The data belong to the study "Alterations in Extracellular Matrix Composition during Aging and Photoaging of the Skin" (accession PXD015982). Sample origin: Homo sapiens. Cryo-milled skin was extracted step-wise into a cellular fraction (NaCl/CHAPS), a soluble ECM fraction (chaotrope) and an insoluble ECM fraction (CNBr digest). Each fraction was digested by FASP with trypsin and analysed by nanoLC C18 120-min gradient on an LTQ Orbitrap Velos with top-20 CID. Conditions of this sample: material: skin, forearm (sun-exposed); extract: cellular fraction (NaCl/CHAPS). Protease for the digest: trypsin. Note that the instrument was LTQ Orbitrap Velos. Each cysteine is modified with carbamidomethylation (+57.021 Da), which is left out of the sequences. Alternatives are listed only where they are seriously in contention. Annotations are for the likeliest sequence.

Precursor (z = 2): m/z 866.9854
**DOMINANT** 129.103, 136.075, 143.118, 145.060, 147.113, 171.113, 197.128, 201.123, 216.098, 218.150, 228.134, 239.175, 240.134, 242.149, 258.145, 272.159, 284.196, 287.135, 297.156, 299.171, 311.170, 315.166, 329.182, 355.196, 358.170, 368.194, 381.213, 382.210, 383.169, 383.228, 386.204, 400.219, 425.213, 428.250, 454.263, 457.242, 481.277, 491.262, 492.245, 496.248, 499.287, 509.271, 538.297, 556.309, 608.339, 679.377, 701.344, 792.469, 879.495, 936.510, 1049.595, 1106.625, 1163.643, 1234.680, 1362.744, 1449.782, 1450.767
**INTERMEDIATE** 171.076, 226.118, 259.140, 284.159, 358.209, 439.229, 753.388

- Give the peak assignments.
  147.113 [y1 +K]; 218.150 [y2 +A]; 381.213 [y3 +Y]; 509.271 [y4 +Q]; 608.339 [y5 +V]; 679.377 [y6 +A]; 879.495 [y8 +SL]; 936.510 [y9 +G]; 1049.595 [y10 +L]; 1106.625 [y11 +G]; 1163.643 [y12 +G]; 1234.680 [y13 +A]; 1362.744 [y15 +GA]; 171.113 [b2 +VA]; 284.196 [b3 +I]; 428.250 [b5 +SG]; 499.287 [b6 +A]; 129.103 [y1-H2O]; 201.123 [y2-NH3]; 491.262 [y4-H2O]; 492.245 [y4-NH3]; 481.277 [b6-H2O]; 143.118 [a2]; 145.060 [internal SG]; 216.098 [internal SGA]; 228.134 [internal VQ]; 240.134 [internal ISG-H2O]; 258.145 [internal ISG]; 272.159 [internal AIS]; 287.135 [internal SGAA]; 299.171 [internal AVQ]; 315.166 [internal GLGS]; 329.182 [internal AISG]; 136.075 [immonium Y]

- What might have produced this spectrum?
  VAISGAAGGLGSLAVQYAK (confident)

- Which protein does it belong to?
  Alcohol dehydrogenase 1 (ADH1, P00330, Saccharomyces cerevisiae), residues 174 to 192.

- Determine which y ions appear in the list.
  y1, y2, y3, y4, y5, y6, y8, y9, y10, y11, y12, y13 and y15.

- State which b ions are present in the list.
  b2, b3, b5 and b6.